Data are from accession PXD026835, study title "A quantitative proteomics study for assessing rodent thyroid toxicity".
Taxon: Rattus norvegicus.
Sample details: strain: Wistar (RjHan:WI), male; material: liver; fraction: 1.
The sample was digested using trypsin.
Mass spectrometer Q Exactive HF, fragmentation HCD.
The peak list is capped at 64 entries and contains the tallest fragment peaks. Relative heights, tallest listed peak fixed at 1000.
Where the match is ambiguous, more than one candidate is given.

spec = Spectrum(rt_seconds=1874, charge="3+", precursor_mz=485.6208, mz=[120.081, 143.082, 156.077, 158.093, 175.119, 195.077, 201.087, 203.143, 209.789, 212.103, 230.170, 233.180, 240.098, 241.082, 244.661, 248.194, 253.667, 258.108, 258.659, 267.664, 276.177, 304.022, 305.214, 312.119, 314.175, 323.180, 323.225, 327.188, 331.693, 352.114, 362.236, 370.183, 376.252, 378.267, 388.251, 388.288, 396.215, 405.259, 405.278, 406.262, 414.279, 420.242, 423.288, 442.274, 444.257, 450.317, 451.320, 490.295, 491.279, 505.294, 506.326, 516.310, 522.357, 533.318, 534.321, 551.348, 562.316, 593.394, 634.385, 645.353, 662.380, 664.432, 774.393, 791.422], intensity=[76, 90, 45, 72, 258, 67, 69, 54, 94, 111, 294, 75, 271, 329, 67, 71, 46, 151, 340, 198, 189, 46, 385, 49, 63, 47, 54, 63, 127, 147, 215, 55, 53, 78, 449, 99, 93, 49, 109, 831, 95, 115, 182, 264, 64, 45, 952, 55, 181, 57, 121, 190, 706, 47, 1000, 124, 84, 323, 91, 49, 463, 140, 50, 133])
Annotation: 451.320 = y1 +K[TMTpro], 522.357 = y2 +A, 593.394 = y3 +A, 664.432 = y4 +A, 406.262 = b1 +[TMTpro]-T, 534.321 = b2 +Q, 662.380 = b3 +Q, 791.422 = b4 +E, 516.310 = b2-H2O, 645.353 = b3-NH3, 774.393 = b4-NH3, 378.267 = a1, 506.326 = a2, 634.385 = a3, 143.082 = internal AA, 201.087 = internal EA, 240.098 = internal QE-H2O, 258.108 = internal QE, 305.214 = cleaved tag
Candidates: {"[TMTpro]-TQQEAAAK[TMTpro]": "99%"}
Theoretical neutral mass: 1453.8386 Da
Precursor mass error: +1.4 ppm
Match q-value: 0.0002
Species: Rattus norvegicus
Neutral mass: 1453.841 Da
Residues the ladder does not order: none